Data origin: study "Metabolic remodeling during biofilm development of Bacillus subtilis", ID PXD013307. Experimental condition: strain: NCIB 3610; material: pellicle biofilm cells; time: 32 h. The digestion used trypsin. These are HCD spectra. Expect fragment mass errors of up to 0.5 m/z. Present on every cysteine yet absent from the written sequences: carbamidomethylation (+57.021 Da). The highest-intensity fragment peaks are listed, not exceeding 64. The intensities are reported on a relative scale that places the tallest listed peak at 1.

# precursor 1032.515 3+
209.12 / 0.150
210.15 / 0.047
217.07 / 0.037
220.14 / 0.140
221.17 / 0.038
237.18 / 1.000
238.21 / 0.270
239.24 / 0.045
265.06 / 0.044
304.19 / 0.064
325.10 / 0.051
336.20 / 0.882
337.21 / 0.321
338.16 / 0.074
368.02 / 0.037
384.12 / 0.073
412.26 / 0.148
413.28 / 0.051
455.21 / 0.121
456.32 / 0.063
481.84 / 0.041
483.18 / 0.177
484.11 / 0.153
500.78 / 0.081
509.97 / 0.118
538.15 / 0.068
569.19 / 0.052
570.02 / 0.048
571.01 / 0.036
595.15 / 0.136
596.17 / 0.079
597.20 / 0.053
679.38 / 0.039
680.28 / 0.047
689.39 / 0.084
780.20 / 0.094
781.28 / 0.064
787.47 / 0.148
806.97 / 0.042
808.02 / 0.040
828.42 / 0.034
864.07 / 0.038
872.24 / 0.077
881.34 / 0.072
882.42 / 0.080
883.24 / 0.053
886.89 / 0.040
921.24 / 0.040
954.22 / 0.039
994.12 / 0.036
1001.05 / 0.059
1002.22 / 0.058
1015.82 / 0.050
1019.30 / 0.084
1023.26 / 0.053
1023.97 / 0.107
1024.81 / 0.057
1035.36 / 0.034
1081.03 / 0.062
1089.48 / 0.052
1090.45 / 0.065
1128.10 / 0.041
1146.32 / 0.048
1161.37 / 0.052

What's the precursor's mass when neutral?
Subtract 1.00728 from the m/z and multiply the result by 3: 3094.523 Da.

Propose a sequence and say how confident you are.
1. VHVFPVQEDGSLQSPVSEAAHTGKGPHER	99%

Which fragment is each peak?
209.12 -> a2; 237.18 -> b2; 304.19 -> y2; 336.20 -> b3; 455.21 -> a4; 483.18 -> b4; 509.97 -> y9^2; 538.15 -> y4; 595.15 -> y5; 679.38 -> b6; 780.20 -> y7; 881.34 -> y8; 1089.48 -> y10; 1090.45 -> b10-18

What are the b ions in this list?
b2, b3, b4 and b6.

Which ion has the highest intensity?
That peak, m/z 237.18, is b2: the first 2 residues (VH), charge 1+.